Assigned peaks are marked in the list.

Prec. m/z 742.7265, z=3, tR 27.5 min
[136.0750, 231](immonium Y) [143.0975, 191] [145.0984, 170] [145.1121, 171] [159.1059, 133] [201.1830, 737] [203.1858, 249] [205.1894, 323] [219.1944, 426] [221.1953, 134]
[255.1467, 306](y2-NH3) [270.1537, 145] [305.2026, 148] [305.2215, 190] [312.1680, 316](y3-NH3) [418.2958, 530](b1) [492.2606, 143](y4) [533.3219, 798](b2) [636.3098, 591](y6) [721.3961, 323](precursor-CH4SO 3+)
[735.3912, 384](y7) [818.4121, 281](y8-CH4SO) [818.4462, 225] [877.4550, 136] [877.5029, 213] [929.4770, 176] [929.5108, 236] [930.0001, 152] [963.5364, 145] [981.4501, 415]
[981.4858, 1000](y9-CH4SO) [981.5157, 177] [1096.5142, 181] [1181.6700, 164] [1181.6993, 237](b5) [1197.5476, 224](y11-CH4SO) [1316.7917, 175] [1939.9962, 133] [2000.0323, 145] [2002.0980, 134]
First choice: [iTRAQ8plex]-IDK[iTRAQ8plex]TDYM[Oxidation]VGSYGPR
Est. probability: 0.90
Modifications: an iTRAQ 8-plex tag on the N-terminus, an iTRAQ 8-plex tag on K3 and oxidation on M7
Chemical formula: C84[13C]14H156N24[15N]2O30S
From protein: Rho GDP-dissociation inhibitor 1 (ARHGDIA, A0ABI7YR66)
Location: 195-208
Neutral mass: 2225.158 Da
Order taken from the database: K3-D5, Y6-M7, G9-S10, Y11-R14

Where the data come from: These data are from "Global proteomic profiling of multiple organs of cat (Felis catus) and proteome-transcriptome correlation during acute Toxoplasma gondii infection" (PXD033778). Species: Felis catus. The sample: time: 7 days post-infection. The peptides come from proteins digested with trypsin. Analysis was carried out on TripleTOF 5600.